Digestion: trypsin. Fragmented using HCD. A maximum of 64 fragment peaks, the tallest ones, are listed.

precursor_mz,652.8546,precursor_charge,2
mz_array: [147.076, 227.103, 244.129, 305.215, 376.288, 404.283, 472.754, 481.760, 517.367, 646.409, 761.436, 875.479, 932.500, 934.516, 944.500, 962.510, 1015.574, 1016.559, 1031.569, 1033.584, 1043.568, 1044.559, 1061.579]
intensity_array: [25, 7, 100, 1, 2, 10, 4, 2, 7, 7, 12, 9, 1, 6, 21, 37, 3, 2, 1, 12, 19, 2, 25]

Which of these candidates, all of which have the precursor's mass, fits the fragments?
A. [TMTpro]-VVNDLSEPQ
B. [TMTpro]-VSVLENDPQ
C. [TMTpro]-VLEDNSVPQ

Which one? C, [TMTpro]-VLEDNSVPQ. Matches among the b and y ions: 4 for A, 4 for B and 9 for C.

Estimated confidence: 99%
Identified fragments: 147.076 [y1], 244.129 [y2], 404.283 [b1], 517.367 [b2], 646.409 [b3], 761.436 [b4], 875.479 [b5], 962.510 [b6], 1061.579 [b7], 227.103 [y2-NH3], 944.500 [b6-H2O], 1043.568 [b7-H2O], 1044.559 [b7-NH3], 376.288 [a1], 934.516 [a6], 1033.584 [a7], 305.215 [tag ion]